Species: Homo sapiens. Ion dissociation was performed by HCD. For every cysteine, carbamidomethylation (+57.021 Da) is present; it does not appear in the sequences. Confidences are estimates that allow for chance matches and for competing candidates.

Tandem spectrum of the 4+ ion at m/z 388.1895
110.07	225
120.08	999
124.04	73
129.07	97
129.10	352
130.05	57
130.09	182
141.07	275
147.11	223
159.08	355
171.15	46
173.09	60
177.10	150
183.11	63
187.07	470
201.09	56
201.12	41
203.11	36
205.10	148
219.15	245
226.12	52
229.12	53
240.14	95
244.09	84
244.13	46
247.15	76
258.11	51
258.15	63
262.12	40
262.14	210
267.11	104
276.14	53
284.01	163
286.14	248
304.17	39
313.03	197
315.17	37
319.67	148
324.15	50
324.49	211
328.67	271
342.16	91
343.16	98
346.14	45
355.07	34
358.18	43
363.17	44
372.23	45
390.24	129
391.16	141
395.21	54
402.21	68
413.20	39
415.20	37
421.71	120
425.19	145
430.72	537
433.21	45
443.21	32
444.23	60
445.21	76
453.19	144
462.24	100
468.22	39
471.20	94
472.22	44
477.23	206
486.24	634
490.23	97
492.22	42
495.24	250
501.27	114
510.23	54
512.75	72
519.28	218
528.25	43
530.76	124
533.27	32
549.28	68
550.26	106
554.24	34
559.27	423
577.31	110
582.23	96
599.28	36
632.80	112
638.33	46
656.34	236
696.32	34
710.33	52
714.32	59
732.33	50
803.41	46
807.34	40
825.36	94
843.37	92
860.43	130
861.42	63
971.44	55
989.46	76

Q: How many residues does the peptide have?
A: 14 residues long.

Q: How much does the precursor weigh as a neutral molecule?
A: Neutral mass: 1548.729 Da; formula: (m/z − 1.00728) × 4.

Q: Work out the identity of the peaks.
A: {"147.11": "y1", "262.14": "y2", "390.24": "y3", "519.28": "y4", "656.34": "y5", "328.67": "y5 2+", "803.41": "y6", "402.21": "y6 2+", "860.43": "y7", "430.72": "y7 2+", "495.24": "y8 2+", "530.76": "y9 2+", "559.27": "y10 2+", "632.80": "y11 2+", "187.07": "b2", "286.14": "b3", "433.21": "b4", "490.23": "b5", "129.10": "y1-H2O", "130.09": "y1-NH3", "244.13": "y2-H2O", "372.23": "y3-H2O", "501.27": "y4-H2O", "638.33": "y5-H2O", "319.67": "y5-H2O 2+", "421.71": "y7-H2O 2+", "486.24": "y8-H2O 2+", "550.26": "y10-H2O 2+", "415.20": "b4-H2O", "159.08": "a2", "258.15": "a3", "129.07": "int. GA", "173.09": "int. AE-CO", "177.10": "int. FG-CO", "201.09": "int. AE", "201.12": "int. EV-CO", "205.10": "int. FG", "219.15": "int. VF-CO", "229.12": "int. EV", "247.15": "int. VF", "258.11": "int. GAE", "267.11": "int. HE", "276.14": "int. FGA", "304.17": "int. VFG", "342.16": "int. GFH", "395.21": "int. HEK", "471.20": "int. EGFH", "510.23": "int. HEKD", "110.07": "imm. H", "120.08": "imm. F"}

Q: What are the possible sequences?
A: {"GEVFGAEGFHEKDK": "confident"}